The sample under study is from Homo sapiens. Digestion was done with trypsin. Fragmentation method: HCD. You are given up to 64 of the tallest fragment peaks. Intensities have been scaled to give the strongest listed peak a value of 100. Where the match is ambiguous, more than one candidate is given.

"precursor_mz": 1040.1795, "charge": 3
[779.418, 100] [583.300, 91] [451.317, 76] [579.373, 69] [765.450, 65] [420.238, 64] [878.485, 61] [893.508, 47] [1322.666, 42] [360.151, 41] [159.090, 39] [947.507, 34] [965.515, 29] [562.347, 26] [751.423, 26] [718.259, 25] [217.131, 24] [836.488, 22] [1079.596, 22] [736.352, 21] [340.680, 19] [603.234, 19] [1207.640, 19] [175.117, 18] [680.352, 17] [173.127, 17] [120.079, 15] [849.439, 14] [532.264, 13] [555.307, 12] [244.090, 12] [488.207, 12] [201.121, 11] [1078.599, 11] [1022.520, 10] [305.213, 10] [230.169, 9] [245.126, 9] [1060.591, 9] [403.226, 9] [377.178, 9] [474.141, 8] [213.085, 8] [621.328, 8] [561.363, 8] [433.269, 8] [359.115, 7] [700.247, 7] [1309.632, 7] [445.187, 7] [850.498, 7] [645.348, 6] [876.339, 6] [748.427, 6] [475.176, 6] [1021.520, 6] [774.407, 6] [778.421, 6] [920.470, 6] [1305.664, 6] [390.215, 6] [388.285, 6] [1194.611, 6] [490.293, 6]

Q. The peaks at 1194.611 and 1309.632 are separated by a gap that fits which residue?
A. The observed gap, 115.021, agrees with the residue mass of aspartate (D), 115.027.

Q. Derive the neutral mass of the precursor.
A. In daltons, 3117.517, from (m/z − 1.00728) × 3.

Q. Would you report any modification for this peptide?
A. Yes, as follows: a TMTpro tag on the N-terminus and a TMTpro tag on K21.

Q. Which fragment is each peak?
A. [(120.079, "imm F"), (159.090, "imm W"), (173.127, "SI-CO internal"), (201.121, "SI internal"), (213.085, "DP internal"), (217.131, "PF-CO internal"), (244.090, "DQ internal"), (245.126, "PF internal"), (305.213, "tag ion"), (359.115, "DQD internal"), (360.151, "DPF internal"), (420.238, "b1"), (445.187, "SIED internal"), (451.317, "y1"), (474.141, "DQDD internal"), (475.176, "DPFD internal"), (488.207, "PFDQ internal"), (555.307, "a2"), (561.363, "y2-H2O"), (562.347, "y2-NH3"), (579.373, "y2"), (583.300, "b2"), (603.234, "PFDQD internal"), (680.352, "b3"), (718.259, "PFDQDD internal"), (748.427, "y3-NH3"), (751.423, "a4"), (765.450, "y3"), (779.418, "b4"), (836.488, "y4"), (878.485, "b5"), (893.508, "y5"), (947.507, "b6-H2O"), (965.515, "b6"), (1060.591, "b7-H2O"), (1078.599, "b7"), (1194.611, "y7"), (1207.640, "b8"), (1309.632, "y8"), (1322.666, "b9")]

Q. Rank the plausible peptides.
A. (+304.21)-DYPVVSIEDPFDQDDWGAWQK(+304.21) 99%